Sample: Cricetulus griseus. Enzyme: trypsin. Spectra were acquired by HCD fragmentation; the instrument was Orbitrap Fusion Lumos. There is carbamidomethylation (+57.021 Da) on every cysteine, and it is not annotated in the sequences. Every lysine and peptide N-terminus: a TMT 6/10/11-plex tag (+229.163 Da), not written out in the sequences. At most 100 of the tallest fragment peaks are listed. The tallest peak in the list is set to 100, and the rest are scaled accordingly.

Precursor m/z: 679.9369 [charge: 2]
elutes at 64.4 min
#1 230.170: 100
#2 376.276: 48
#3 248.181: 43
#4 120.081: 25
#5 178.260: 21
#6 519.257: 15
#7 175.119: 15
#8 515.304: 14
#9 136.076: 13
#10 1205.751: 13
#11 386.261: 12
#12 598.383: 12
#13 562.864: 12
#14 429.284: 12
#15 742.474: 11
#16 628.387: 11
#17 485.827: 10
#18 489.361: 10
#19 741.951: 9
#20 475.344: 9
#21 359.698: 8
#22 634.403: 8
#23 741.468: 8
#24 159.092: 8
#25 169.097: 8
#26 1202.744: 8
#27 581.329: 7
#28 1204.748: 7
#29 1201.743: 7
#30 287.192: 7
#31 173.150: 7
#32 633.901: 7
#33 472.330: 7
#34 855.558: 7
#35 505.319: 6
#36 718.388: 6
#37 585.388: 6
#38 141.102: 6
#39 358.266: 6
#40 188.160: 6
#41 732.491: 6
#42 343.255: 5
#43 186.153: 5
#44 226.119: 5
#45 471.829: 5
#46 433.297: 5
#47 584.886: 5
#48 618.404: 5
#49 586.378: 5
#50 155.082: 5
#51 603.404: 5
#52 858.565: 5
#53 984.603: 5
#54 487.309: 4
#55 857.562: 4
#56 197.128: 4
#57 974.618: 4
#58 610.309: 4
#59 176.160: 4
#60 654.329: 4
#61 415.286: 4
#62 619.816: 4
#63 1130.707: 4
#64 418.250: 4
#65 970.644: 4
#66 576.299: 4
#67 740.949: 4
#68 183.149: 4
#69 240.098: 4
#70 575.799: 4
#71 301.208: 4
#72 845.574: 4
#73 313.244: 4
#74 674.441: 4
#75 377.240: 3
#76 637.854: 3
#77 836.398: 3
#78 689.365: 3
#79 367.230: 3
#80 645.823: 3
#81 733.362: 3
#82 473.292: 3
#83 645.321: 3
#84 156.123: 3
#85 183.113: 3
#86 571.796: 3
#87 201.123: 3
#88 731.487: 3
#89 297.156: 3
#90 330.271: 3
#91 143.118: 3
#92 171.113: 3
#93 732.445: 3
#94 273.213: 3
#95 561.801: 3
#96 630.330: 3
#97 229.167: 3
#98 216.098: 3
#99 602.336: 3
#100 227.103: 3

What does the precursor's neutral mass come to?
Using (m/z − 1.00728) × 2, the mass is 1357.859 Da.

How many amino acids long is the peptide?
8 amino acid residues.

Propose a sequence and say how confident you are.
GVEILLEK - very high, 99%

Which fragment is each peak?
230.170 -> whole tag; 376.276 -> y_1+; 515.304 -> b_3+; 386.261 -> b_2+; 628.387 -> b_4+; 741.468 -> b_5+; 287.192 -> b_1+; 505.319 -> y_2+; 358.266 -> a_2+; 618.404 -> y_3+; 487.309 -> y_6++; 731.487 -> y_4+

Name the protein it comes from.
Pumilio homolog 3 (Pum3, A0A9J7GRI4), residues 652 to 659 (other genes whose proteins hold it: 1).

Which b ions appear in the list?
b1, b2, b3, b4 and b5.